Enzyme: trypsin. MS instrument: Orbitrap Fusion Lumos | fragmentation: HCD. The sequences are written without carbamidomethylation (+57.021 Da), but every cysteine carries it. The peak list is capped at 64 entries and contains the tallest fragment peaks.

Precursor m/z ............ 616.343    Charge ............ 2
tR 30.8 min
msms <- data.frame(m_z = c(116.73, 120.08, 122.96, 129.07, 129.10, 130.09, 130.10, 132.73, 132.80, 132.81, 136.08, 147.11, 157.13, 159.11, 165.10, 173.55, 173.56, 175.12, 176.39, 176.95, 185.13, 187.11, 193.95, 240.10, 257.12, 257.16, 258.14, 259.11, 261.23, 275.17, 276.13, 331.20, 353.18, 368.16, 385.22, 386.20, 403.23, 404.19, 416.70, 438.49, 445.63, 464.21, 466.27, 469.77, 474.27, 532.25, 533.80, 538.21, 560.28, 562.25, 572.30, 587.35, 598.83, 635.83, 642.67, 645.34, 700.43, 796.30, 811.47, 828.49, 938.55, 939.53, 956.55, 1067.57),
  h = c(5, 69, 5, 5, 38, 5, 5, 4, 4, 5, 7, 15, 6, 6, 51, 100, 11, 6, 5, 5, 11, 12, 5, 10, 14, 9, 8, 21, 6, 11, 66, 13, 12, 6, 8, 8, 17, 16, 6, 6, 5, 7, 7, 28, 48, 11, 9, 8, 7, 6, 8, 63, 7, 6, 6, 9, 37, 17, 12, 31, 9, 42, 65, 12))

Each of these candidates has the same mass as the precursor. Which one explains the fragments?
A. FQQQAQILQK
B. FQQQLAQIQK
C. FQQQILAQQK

Final answer: C, FQQQILAQQK. b and y ions that find a matching peak: 8 for A, 10 for B and 12 for C.

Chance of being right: 0.99
Ion assignments: immonium F at 120.08, y1-H2O at 129.10, y1-NH3 at 130.09, y1 at 147.11, internal LA-CO at 157.13, internal LA at 185.13, internal QQ at 257.12, y2-H2O at 257.16, y2-NH3 at 258.14, b2-NH3 at 259.11, y2 at 275.17, b2 at 276.13, y3-H2O at 385.22, y3-NH3 at 386.20, y3 at 403.23, b3 at 404.19, y4 at 474.27, b4 at 532.25, y5 at 587.35, b5 at 645.34, y6 at 700.43, y7-NH3 at 811.47, y7 at 828.49, y8-NH3 at 939.53, y8 at 956.55